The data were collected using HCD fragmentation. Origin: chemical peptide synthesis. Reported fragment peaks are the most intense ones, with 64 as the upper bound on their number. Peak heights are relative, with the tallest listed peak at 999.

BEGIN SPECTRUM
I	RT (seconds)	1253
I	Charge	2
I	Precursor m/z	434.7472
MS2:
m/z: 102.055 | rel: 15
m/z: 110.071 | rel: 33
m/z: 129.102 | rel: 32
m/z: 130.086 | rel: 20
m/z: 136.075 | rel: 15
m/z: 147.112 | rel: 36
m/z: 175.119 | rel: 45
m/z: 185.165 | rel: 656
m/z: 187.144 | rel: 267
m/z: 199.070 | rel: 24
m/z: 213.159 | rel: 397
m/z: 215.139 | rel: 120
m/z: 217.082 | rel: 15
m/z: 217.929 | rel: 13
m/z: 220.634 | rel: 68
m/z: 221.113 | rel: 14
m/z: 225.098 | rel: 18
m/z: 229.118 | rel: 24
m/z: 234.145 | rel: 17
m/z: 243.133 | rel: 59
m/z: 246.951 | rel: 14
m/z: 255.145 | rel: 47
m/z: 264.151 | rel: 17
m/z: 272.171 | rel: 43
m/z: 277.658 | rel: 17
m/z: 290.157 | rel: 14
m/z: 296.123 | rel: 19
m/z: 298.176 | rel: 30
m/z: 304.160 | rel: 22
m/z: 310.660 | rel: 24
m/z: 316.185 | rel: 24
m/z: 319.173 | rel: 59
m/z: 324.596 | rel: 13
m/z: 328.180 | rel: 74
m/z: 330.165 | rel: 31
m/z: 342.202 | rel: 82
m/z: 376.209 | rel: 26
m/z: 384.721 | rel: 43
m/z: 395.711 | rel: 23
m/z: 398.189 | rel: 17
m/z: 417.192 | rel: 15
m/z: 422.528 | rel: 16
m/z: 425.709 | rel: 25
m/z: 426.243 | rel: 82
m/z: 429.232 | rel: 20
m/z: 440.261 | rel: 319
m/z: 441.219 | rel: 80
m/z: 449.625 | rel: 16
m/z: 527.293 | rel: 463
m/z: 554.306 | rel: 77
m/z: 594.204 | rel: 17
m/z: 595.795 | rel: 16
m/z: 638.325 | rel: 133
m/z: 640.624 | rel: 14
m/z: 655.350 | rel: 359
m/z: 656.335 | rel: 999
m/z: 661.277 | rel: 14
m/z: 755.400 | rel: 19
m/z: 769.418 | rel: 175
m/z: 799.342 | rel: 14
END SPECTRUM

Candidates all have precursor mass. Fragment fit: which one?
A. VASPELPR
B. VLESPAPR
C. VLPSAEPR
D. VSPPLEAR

B fits best. Matches (b and y ions) = 3 for A, 11 for B, 5 for C and 2 for D.

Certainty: secure, 99%
Labelled peaks: 175.12: y1, 272.17: y2, 440.26: y4, 220.63: y4(2+), 527.29: y5, 264.15: y5(2+), 656.34: y6, 769.42: y7, 213.16: b2, 342.20: b3, 429.23: b4, 255.15: y2-NH3, 638.33: y6-H2O, 376.21: y7-H2O(2+), 185.17: a2, 199.07: internal ES-H2O, 215.14: internal LE-CO, 217.08: internal ES, 243.13: internal LE, 330.17: internal LES, 102.06: immonium E